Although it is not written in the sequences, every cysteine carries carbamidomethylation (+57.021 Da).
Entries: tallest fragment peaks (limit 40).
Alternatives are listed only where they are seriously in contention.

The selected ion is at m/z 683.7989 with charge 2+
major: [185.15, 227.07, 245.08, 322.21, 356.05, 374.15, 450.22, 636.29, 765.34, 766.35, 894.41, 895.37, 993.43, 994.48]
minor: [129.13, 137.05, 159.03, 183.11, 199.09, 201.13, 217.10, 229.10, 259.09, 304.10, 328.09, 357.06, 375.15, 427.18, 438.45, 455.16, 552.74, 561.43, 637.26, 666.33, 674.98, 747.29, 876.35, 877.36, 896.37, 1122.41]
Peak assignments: y1 = 185.15, y2 = 322.21, y3 = 450.22, y4 = 636.29, y5 = 765.34, y6 = 894.41, y7 = 993.43, y8 = 1122.41, b2 = 245.08, b3 = 374.15, y2-H2O = 304.10, y5-H2O = 747.29, y6-H2O = 876.35, y8-H2O^2 = 552.74, b2-H2O = 227.07, b3-H2O = 356.05, b4-H2O = 455.16, a2 = 217.10, prec-H2O^2 = 674.98, Imm-W = 159.03, b3 M+1 = 375.15, y4 M+1 = 637.26, y5 M+1 = 766.35, y6 M+1 = 895.37, y7 M+1 = 994.48
Putative IDs:
#1 EDEVEEWQHR[Label:13C(6)15N(4)] (very high, 99%)
Modified residues: a heavy SILAC label on R10
Molecular formula: C51[13C]6H81N13[15N]4O22
Calculated mass: 1365.5825 Da
Error: +0.6 ppm
Matched intensity: 80%
Bonds covered: 8 of 9
Protein match: Ezrin (EZR, P15311)

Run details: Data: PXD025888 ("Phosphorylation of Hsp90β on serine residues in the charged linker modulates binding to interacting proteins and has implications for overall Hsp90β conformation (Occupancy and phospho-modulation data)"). The material is from Homo sapiens. Analysis was carried out on Orbitrap Fusion. Low-resolution MS/MS; allow 0.5 m/z on fragment masses.